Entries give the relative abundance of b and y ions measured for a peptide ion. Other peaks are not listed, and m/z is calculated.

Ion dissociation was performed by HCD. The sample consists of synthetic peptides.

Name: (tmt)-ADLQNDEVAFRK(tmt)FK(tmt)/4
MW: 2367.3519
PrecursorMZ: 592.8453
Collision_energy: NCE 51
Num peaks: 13
301.207 15 b1
376.276 14 y1
416.234 100 b2
440.805 3 y3^2+
451.964 1 y7^3+
494.978 1 y8^3+
523.344 9 y2
529.318 19 b3
627.908 1 y6^2+
657.377 9 b4
771.420 2 b5
886.447 5 b6
1015.489 2 b7

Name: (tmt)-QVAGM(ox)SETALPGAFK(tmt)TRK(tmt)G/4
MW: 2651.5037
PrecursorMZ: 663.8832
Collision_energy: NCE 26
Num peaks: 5
473.966 17 y9^3+
710.445 100 y9^2+
766.987 8 y10^2+
802.506 8 y11^2+
853.030 8 y12^2+

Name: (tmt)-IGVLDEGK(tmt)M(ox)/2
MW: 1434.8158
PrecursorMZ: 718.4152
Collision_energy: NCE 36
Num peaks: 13
343.254 100 b1
400.276 47 b2
499.344 70 b3
523.311 4 y2
580.333 11 y3
612.428 30 b4
635.892 63 b8^2+
727.455 98 b5
824.402 10 y5
856.498 27 b6
913.519 8 b7
937.486 11 y6
1093.576 16 y8

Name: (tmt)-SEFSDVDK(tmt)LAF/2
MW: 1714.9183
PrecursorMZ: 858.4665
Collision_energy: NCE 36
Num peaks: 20
166.086 2 y1
237.123 1 y2
317.202 18 b1
446.245 34 b2
593.313 18 b3
680.345 12 b4
683.866 55 b8^2+
707.465 63 y4
740.408 48 b9^2+
775.927 35 b10^2+
795.372 85 b5
822.492 16 y5
894.441 20 b6
921.561 26 y6
1009.468 100 b7
1036.588 8 y7
1123.620 13 y8
1270.688 13 y9
1366.725 2 b8
1399.731 8 y10

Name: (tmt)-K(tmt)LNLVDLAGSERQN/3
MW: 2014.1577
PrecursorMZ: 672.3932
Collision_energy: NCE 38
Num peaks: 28
133.061 2 y1
261.119 2 y2
294.218 11 b1^2+
350.760 8 b2^2+
407.781 69 b3^2+
417.220 7 y3
464.323 41 b4^2+
513.857 21 b5^2+
546.263 1 y4
571.371 100 b6^2+
587.428 4 b1
627.913 17 b7^2+
633.295 2 y5
663.431 13 b8^2+
690.317 13 y6
691.942 8 b9^2+
700.512 2 b2
735.458 3 b10^2+
761.354 12 y7
799.980 3 b11^2+
814.555 3 b3
874.438 16 y8
927.639 2 b4
989.465 13 y9
1088.533 5 y10
1141.734 2 b6
1201.617 2 y11
1315.660 1 y12

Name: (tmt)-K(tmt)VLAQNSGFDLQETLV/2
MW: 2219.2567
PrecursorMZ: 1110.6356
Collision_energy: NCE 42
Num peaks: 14
231.170 7 y2
587.428 71 b1
628.890 35 b8^2+
686.497 44 b2
702.424 12 b9^2+
759.938 100 b10^2+
799.581 41 b3
816.480 4 b11^2+
870.618 28 b4
998.676 17 b5
1112.719 12 b6
1199.751 4 b7
1256.773 6 b8
1518.868 7 b10

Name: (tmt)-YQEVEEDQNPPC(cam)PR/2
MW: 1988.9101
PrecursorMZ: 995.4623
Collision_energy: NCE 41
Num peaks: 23
175.119 9 y1
272.172 26 y2
393.234 50 b1
432.202 3 y3
521.292 45 b2
529.255 17 y4
626.308 99 y5
650.335 72 b3
740.351 16 y6
749.403 38 b4
868.409 100 y7
878.446 41 b5
983.436 20 y8
1007.488 20 b6
1112.479 17 y9
1122.515 46 b7
1241.521 17 y10
1250.574 18 b8
1340.590 21 y11
1364.617 17 b9
1469.633 11 y12
1597.691 6 y13
1815.806 4 b13

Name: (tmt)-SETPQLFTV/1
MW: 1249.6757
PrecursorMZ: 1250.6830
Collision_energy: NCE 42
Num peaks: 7
219.134 4 y2
317.202 45 b1
446.245 100 b2
547.292 42 b3
644.345 3 b4
772.404 21 b5
885.488 3 b6

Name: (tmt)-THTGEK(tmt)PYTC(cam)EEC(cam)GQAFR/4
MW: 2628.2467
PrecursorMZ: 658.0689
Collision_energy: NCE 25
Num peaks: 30
175.119 8 y1
285.166 4 b3^2+
322.187 7 y2
369.671 13 y6^2+
371.554 9 b6^3+
393.224 12 y3
458.259 5 b8^3+
468.277 5 b2
491.942 8 b9^3+
521.283 7 y4
545.285 19 b10^3+
556.827 42 b6^2+
578.305 29 y5
578.729 4 y9^2+
588.299 38 b11^3+
631.314 100 b12^3+
684.657 22 b13^3+
686.885 10 b8^2+
721.333 5 y16^3+
737.409 10 b9^2+
738.335 38 y6
746.350 12 b15^3+
755.389 5 b5
759.311 12 y12^2+
817.424 9 b10^2+
867.378 21 y7
881.945 13 b11^2+
946.467 20 b12^2+
996.420 12 y8
1156.451 7 y9

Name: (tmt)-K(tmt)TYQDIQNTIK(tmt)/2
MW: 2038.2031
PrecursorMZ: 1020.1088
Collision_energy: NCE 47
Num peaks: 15
376.276 100 y1
489.360 25 y2
547.816 95 b5^2+
587.428 99 b1
590.407 16 y3
604.358 8 b6^2+
668.387 8 b7^2+
688.476 24 b2
704.450 12 y4
832.509 6 y5
851.539 11 b3
979.598 18 b4
1094.625 77 b5
1207.709 5 b6
1335.767 4 b7

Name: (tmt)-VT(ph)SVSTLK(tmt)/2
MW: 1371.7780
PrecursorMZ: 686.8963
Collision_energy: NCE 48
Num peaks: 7
329.239 62 b1
376.276 100 y1
489.360 33 y2
590.407 19 y3
677.440 25 y4
776.508 11 y5
863.540 13 y6

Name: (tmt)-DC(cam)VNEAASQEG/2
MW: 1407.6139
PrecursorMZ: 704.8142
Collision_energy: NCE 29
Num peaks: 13
205.082 9 y2
333.140 12 y3
345.197 6 b1
420.173 11 y4
491.210 4 y5
505.228 6 b2
604.296 28 b3
718.339 28 b4
847.382 64 b5
918.419 82 b6
989.456 100 b7
1076.488 32 b8
1204.547 12 b9